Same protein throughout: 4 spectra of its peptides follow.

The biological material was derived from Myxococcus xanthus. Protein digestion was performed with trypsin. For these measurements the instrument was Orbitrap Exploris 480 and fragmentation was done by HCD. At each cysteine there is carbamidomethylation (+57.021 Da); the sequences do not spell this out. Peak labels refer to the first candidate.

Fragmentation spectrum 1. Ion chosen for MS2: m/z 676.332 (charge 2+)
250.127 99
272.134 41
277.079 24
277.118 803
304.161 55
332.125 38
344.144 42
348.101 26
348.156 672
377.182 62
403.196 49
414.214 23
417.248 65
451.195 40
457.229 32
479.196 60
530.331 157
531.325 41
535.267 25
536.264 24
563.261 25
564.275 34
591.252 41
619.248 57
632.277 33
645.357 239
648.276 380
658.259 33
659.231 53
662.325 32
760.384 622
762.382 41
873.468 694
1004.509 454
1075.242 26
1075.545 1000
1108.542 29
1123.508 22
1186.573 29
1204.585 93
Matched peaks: y2 +ER at 304.161 | y3 +I at 417.248 | y4 +L at 530.331 | y5 +D at 645.357 | y6 +D at 760.384 | y7 +I at 873.468 | y8 +M at 1004.509 | y9 +A at 1075.545 | y10 +E at 1204.585 | b2 +FE at 277.118 | b3 +A at 348.156 | b4 +M at 479.196 | y10-H2O at 1186.573 | EAM internal at 332.125 | IDD internal at 344.144 | IDDL internal at 457.229
Peptide candidates:
- FEAMIDDLIER - very strong, 99%

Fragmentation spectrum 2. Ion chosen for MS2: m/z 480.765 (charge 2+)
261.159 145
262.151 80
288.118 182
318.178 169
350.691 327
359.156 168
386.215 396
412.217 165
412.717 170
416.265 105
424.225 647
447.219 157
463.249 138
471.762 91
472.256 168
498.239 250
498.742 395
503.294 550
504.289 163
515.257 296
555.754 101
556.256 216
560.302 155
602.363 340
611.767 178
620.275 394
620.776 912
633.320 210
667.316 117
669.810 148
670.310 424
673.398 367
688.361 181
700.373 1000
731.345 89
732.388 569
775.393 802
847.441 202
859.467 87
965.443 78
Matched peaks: y3 +PNR at 386.215 | y4 +E at 515.257 | y6 +GK at 700.373 | y6++ at 350.691 | y7 +F at 847.441 | y7++ at 424.225 | b2 +LF at 261.159 | b3 +G at 318.178 | prec-H2O++ at 471.762 | prec-NH3++ at 472.256 | GKEP internal at 412.217
Peptide candidates:
- LFGKEPNR - very strong, 99%

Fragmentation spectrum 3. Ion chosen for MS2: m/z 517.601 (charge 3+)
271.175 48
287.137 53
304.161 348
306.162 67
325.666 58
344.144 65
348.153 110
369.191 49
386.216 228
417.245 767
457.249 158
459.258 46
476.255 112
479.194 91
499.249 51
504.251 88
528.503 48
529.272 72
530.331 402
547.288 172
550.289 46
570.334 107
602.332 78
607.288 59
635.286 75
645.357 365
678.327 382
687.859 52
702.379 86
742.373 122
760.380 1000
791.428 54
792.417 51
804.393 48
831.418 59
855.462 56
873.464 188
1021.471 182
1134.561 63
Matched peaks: y2 +ER at 304.161 | y3 +I at 417.245 | y4 +L at 530.331 | y5 +D at 645.357 | y6 +D at 760.380 | y7 +I at 873.464 | b4 at 476.255 | b5 +A at 547.288 | b6 +M at 678.327 | b7 +I at 791.428 | b9 +DD at 1021.471 | b10 +L at 1134.561 | y2-NH3 at 287.137 | y6-H2O at 742.373 | y7-H2O at 855.462 | b5-H2O at 529.272 | IDD internal at 344.144 | FEA internal at 348.153 | FEAM internal at 479.194
Peptide candidates:
- AKFEAMIDDLIER - very strong, 99%

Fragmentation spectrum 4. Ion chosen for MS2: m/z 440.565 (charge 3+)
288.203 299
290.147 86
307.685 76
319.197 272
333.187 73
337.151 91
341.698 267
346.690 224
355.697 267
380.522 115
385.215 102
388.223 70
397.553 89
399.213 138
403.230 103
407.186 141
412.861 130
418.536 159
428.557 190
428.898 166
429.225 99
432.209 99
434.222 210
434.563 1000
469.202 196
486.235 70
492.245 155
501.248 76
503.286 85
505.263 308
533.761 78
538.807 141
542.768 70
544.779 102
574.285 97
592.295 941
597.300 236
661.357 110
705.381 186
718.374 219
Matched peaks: y3 +TAK at 319.197 | y4 +D at 434.222 | y5 +A at 505.263 | y6 +S at 592.295 | y7 +L at 705.381 | y10++ +KDK at 538.807 | y11+++ +N at 397.553 | b9++ at 501.248 | y6-H2O at 574.285 | b4-H2O at 469.202 | b5-H2O at 597.300 | b6-H2O++ at 355.697 | b7-H2O++ at 399.213 | b9-H2O++ at 492.245 | b10-H2O++ at 542.768 | prec-H2O+++ at 434.563
Peptide candidates:
- ENKDKLSADTAK - very strong, 99%

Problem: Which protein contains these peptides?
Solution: Chaperone protein DnaK (dnaK, A0AAE6KSK2).

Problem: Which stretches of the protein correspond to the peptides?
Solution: AKFEAMIDDLIER (296-308), FEAMIDDLIER (298-308), LFGKEPNR (349-356), ENKDKLSADTAK (545-556).

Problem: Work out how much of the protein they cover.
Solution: Residues covered: 33; residues in the protein: 636; coverage: 5%.